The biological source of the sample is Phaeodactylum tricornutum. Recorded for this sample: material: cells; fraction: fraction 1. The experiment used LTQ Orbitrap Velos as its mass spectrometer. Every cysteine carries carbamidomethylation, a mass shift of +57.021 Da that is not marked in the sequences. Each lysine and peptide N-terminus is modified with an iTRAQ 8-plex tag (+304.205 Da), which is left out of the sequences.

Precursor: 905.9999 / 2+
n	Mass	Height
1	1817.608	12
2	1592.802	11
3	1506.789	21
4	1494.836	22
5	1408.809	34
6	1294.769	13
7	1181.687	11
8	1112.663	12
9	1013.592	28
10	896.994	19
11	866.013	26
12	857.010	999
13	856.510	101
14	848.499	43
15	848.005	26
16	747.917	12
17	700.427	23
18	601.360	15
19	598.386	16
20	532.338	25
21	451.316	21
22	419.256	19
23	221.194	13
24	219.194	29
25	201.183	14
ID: NIS(ph)VSSQLFK
Confidence: confident, 99%
Theoretical neutral mass: 1809.9851 Da
Error: +0.1 ppm
Order not fixed by the main ion series: S5-L8
Fragment assignments: b1 (419.26) | y1 (451.32) | b2 (532.34) | y2 (598.39) | b3-H3PO4 (601.36) | b4-H3PO4 (700.43) | p-H3PO4²⁺ (857.01) | p-H2O²⁺ (896.99) | y6 (1013.59) | y7 (1112.66) | y8-H3PO4 (1181.69) | y9-H3PO4 (1294.77)